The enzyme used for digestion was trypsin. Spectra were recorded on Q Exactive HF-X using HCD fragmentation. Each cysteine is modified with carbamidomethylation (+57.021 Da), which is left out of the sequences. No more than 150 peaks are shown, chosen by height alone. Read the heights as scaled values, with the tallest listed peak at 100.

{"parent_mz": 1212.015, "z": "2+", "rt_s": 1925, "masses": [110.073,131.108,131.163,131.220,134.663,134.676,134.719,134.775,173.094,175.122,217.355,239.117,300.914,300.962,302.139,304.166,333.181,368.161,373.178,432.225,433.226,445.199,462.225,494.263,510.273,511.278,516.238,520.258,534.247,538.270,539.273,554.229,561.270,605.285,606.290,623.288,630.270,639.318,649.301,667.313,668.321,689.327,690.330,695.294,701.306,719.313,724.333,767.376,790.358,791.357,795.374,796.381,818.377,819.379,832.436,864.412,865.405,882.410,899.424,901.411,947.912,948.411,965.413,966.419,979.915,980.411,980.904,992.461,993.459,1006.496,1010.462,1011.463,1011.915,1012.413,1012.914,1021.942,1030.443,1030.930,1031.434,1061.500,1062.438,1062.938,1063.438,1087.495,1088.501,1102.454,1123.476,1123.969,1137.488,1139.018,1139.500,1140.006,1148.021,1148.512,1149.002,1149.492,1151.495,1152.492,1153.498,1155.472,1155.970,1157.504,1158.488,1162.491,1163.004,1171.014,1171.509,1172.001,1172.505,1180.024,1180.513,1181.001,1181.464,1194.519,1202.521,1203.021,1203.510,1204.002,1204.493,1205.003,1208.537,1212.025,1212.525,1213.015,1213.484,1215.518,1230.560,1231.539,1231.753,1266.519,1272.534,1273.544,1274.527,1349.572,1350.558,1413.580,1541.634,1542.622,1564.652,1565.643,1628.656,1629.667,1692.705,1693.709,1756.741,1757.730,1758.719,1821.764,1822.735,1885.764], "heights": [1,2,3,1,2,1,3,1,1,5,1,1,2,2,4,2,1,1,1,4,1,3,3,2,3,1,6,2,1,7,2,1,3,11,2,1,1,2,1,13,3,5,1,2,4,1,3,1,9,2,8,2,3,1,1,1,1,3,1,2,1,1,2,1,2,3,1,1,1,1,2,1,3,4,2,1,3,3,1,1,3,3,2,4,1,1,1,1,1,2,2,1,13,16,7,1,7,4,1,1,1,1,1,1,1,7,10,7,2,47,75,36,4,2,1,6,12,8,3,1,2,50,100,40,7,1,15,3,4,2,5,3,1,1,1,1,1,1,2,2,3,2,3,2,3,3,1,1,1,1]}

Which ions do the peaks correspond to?
y1 +R at 175.122, y2 +E at 304.166, y3 +Q at 432.225, y4 +E at 561.270, y5 +Q at 689.327, y6 +E at 818.377, y7 +M(+15.99) at 965.413, y8 +W at 1151.495, y9 +D at 1266.519, y11 +QM(+15.99) at 1541.634, y12 +S at 1628.656, y15 +EGA at 1885.764, y16 2+ +H at 1011.915, y17 2+ +T at 1062.438, y19 2+ +GE at 1155.472, b5 at 538.270, b6 +E at 667.313, b7 +G at 724.333, b8 +A at 795.374, b9 +S at 882.410, b10 +Q at 1010.462, b11 +M(+15.99) at 1157.504, b12 +D at 1272.534, y7-CH4SO at 901.411, y8-CH4SO at 1087.495, y9-CH4SO at 1202.521, y12-CH4SO at 1564.652, y14-CH4SO at 1692.705, y15-CH4SO at 1821.764, y16-CH4SO 2+ at 979.915, y17-CH4SO 2+ at 1030.443, y19-CH4SO 2+ at 1123.476, b5-H2O at 520.258, b6-H2O at 649.301, b10-H2O at 992.461, b11-H2O at 1139.500, b12-CH4SO at 1208.537, a5 at 510.273, a6 at 639.318, a8 at 767.376, precursor-NH3 2+ at 1203.510, internal-ETH at 368.161, immonium H at 110.073, y3 iso1 at 433.226, a5 iso1 at 511.278, b5 iso1 at 539.273, b6 iso1 at 668.321, y5 iso1 at 690.330, b8 iso1 at 796.381, y6 iso1 at 819.379, y7 iso1 at 966.419, y16-CH4SO 2+ iso1 at 980.411, y16-CH4SO 2+ iso2 at 980.904, b10-H2O iso1 at 993.459, b10 iso1 at 1011.463, y16 2+ iso1 at 1012.413, y16 2+ iso2 at 1012.914, y17 2+ iso1 at 1062.938, y17 2+ iso2 at 1063.438, y8-CH4SO iso1 at 1088.501, y19-CH4SO 2+ iso1 at 1123.969, y8 iso1 at 1152.492, y8 iso2 at 1153.498, y19 2+ iso1 at 1155.970, precursor-NH3 2+ iso1 at 1204.002, precursor-NH3 2+ iso2 at 1204.493, precursor-NH3 2+ iso3 at 1205.003, b12 iso1 at 1273.544, y12-CH4SO iso1 at 1565.643, y12 iso1 at 1629.667, y14-CH4SO iso1 at 1693.709

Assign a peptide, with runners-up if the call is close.
IGETHEGASQM(+15.99)DWM(+15.99)EQEQER
Reliability: 0.99